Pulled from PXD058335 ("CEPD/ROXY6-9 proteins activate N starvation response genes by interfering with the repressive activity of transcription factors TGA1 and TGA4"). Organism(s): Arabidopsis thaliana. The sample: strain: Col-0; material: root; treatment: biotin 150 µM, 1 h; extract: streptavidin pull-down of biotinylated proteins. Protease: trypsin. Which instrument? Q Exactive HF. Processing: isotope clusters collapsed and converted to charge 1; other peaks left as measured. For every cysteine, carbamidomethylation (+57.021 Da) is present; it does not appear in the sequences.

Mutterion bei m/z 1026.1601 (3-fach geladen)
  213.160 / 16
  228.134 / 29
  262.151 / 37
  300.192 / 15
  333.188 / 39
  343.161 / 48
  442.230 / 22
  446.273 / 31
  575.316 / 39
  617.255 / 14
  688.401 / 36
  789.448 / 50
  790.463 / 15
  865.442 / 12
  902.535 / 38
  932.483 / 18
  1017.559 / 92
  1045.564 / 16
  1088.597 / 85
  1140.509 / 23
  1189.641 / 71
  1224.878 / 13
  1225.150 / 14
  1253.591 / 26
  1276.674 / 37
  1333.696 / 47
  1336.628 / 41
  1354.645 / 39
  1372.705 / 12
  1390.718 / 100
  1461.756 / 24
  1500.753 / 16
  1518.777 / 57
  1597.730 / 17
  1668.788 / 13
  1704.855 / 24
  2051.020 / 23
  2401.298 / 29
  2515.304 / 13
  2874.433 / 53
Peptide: none found
Precursor neutral mass: 3075.458 Da